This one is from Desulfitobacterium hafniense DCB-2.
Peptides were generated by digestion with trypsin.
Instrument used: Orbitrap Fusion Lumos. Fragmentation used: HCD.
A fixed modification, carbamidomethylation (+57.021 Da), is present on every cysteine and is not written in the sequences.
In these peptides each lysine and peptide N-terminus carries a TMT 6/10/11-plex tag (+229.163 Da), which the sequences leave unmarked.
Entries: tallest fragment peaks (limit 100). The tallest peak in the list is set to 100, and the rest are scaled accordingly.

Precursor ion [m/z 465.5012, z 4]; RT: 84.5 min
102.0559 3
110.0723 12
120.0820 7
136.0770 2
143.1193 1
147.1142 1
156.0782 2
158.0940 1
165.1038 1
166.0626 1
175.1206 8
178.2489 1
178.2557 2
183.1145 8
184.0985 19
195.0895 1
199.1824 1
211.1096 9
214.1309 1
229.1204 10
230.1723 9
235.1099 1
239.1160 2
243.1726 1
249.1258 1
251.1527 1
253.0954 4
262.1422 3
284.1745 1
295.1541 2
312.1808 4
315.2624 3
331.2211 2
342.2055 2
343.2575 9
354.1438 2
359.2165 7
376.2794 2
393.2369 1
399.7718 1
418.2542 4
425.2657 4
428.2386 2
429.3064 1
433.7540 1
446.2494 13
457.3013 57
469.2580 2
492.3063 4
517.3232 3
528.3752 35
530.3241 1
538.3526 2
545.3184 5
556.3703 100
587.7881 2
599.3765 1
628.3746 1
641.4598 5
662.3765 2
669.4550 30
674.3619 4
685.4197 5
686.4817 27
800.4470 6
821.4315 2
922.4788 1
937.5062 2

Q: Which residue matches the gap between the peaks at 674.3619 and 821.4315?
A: Spacing 147.0696 -> phenylalanine (F), residue mass 147.0684.

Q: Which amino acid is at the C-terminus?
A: R, that is, arginine.

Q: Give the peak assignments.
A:
y1+ 175.1206
y2+ 312.1808
y3+ 425.2657
y4+ 538.3526
y5+ 685.4197
y6+ 800.4470
y7+ 937.5062
y7++ 469.2580
b1+ 359.2165
b2+ 446.2494
b3+ 545.3184
b4+ 674.3619
b5+ 821.4315
b6+ 922.4788
b8++ 587.7881
y1-NH3+ 158.0940
y2-NH3+ 295.1541
b2-H2O+ 428.2386
a1+ 331.2211
a2+ 418.2542
a3+ 517.3232
internal-THD 354.1438
E immonium 102.0559
H immonium 110.0723
F immonium 120.0820
intact tag 230.1723

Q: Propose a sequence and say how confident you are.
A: ESVEFTHDFLLHR, 0.99

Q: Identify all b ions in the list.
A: b1, b2, b3, b4, b5, b6 and b8.

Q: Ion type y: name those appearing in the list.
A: y1, y2, y3, y4, y5, y6 and y7.

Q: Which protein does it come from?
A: D-lactate dehydrogenase (cytochrome) (Dhaf_3228, B8G1J4), residues 853 to 865.

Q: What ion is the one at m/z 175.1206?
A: m/z 175.1206 is labelled y1+, which refers to the last residue (R), charge 1+.